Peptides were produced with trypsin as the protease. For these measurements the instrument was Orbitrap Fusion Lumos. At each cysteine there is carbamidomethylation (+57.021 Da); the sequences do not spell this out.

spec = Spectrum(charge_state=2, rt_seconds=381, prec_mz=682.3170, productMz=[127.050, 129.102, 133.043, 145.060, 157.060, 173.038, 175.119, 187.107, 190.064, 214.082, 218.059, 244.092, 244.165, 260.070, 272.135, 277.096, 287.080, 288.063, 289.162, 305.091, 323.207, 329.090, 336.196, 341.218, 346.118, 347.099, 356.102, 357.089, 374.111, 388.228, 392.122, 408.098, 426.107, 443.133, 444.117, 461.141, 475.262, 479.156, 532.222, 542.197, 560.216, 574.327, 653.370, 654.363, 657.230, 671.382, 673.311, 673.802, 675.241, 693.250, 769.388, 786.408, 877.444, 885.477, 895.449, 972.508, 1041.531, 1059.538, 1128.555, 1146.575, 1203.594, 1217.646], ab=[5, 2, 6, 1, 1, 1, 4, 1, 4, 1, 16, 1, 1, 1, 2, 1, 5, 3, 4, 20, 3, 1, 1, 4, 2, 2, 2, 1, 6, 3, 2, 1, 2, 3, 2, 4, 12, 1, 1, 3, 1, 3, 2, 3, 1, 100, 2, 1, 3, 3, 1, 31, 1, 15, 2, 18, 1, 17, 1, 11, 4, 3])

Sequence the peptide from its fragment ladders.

The 2+ precursor at m/z 682.3170 corresponds to a neutral mass of 1362.619 Da.

y series, reading in from the C-terminus, initial value water plus a proton (19.018):
y1 175.119: +156.101 = R
y2 289.162: +114.043 = N
y3 388.228: +99.066 = V
y4 475.262: +87.034 = S
y5 574.327: +99.065 = V
y6 671.382: +97.055 = P
y7 786.408: +115.026 = D
y8 885.477: +99.069 = V
y9 972.508: +87.031 = S
y10 1059.538: +87.030 = S
y11 1146.575: +87.037 = S
y12 1203.594: +57.019 = G
End of the y ladder to MH+: 160.03 = C(+57.02)

b-ion ladder, read starting at the N-terminus, from a single proton (1.007):
b2 218.059: +217.052 = a mass that would fit C(+57.02) + G
b3 305.091: +87.032 = S
b4 392.122: +87.031 = S
b5 479.156: +87.034 = S
b7 693.250: +214.094 = a mass that would fit D + V

CGSSSVDPVSVNR matches; calculated mass 1362.620 Da.

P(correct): 99%
Fragment annotation: 127.050 internal GS-H2O | 133.043 a1 | 145.060 internal GS | 175.119 y1 | 187.107 internal SV | 190.064 a2 | 218.059 b2 | 272.135 y2-NH3 | 277.096 a3 | 287.080 b3-H2O | 289.162 y2 | 305.091 b3 | 336.196 y6++ | 374.111 b4-H2O | 388.228 y3 | 392.122 b4 | 461.141 b5-H2O | 475.262 y4 | 479.156 b5 | 560.216 b6-H2O | 574.327 y5 | 653.370 y6-H2O | 671.382 y6 | 673.311 parent-H2O++ | 673.802 parent-NH3++ | 675.241 b7-H2O | 693.250 b7 | 769.388 y7-NH3 | 786.408 y7 | 885.477 y8 | 972.508 y9 | 1041.531 y10-H2O | 1059.538 y10 | 1128.555 y11-H2O | 1146.575 y11 | 1203.594 y12